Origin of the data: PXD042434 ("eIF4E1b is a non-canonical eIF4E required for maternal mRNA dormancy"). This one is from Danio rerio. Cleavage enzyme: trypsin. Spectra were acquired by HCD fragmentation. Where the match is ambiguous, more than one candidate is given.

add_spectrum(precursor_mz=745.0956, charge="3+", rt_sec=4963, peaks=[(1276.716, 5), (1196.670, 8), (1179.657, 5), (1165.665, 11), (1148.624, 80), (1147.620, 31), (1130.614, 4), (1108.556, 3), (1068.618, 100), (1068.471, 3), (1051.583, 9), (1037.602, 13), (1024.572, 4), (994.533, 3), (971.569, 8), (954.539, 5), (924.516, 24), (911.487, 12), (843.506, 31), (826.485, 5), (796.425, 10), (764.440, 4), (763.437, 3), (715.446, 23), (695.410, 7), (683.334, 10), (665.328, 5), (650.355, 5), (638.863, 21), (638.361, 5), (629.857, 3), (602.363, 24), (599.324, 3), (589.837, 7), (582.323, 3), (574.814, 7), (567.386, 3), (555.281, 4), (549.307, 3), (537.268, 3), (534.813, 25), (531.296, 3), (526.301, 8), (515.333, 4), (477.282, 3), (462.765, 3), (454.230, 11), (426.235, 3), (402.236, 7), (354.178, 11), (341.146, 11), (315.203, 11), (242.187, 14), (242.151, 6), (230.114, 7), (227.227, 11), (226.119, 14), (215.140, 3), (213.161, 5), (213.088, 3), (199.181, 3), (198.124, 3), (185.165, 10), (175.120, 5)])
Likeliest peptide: LKPDQITQIQPQQLSLNLR [99%]
PTMs: none | Chemical formula: C98H169N29O30 | Precursor error: +2.7 ppm | Matched intensity: 73% | From protein: Integrin beta (itgb1b, Q3YAA0) | Location: 102-120 | Observed mass: 2232.265 Da
Fragment matches:
ion	m/z
y9	1068.618
b10-NH3	1148.624
y7	843.506
y9^2+	534.813
y5	602.363
b8	924.516
y6	715.446
b2	242.187
int QP	226.119
b9	1037.602
int PDQI	454.230
int PDQ	341.146
int QPQ	354.178
b10	1165.665
int PDQITQ	683.334
y9-NH3	1051.583
y10	1196.670
y9-NH3^2+	526.301
y8	971.569
b10-NH3^2+	574.814
y10-H2O^2+	589.837
int TQ	230.114
b6	695.410
int QI	242.151
y10-NH3	1179.657
y1	175.120
y14^2+	826.485
y8-NH3	954.539
y4	515.333
int PDQIT	555.281
y8-H2O^2+	477.282
b5	582.323
int QP-CO	198.124
int PD	213.088
b8^2+	462.765
int IT	215.140